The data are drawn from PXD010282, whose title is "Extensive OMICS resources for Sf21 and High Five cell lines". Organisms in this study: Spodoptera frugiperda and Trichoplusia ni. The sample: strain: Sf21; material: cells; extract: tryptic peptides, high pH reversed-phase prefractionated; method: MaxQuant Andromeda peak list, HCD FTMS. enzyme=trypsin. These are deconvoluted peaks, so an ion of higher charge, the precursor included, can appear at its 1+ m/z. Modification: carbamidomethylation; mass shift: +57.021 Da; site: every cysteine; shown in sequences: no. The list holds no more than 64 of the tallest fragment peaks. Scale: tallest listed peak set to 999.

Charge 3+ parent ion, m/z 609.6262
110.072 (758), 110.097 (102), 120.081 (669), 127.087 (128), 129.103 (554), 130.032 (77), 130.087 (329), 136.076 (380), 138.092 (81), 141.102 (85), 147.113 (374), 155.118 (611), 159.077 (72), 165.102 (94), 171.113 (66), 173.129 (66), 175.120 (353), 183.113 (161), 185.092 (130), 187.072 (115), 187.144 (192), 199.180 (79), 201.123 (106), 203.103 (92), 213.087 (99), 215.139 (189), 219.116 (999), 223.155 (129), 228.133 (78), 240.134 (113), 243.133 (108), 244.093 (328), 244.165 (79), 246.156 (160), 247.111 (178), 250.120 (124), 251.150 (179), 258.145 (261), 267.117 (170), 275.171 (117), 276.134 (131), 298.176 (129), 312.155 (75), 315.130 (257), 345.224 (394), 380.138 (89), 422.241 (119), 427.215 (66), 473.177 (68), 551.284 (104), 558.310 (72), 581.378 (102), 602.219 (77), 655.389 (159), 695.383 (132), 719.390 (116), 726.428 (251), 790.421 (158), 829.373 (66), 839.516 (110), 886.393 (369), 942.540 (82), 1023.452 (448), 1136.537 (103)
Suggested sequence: M[+15.9949]VTTLELHGYDEFQK
Conf.: 0.99
Formula: C81H123N19O27S | Precursor mass error: +0.6 ppm | Share of listed intensity explained: 59% | Protein match: Thioredoxin domain-containing protein 17 (LOC118266698, A0A2H1VFA7) | Protein positions: 1-15 | Neutral mass: 1825.857 Da | Stretches of unproven order: M1-V2, T3-E6, Y10-D11
Peak identities: immonium H at 110.072 | immonium F at 120.081 | y1-H2O at 129.103 | y1-NH3 at 130.087 | immonium Y at 136.076 | y2(2+) at 138.092 | y1 at 147.113 | VT-CO internal at 173.129 | b2-CH4SO at 183.113 | TT-H2O internal at 185.092 | TL-CO internal at 187.144 | VT internal at 201.123 | TT internal at 203.103 | TL internal at 215.139 | a2 at 219.116 | LH-CO internal at 223.155 | LE internal at 243.133 | b2 at 247.111 | LH internal at 251.150 | y2-NH3 at 258.145 | y2 at 275.171 | FQ internal at 276.134 | y3 at 422.241 | HGYD internal at 473.177 | y4 at 551.284 | y6 at 829.373 | y7 at 886.393 | y8 at 1023.452 | y9 at 1136.537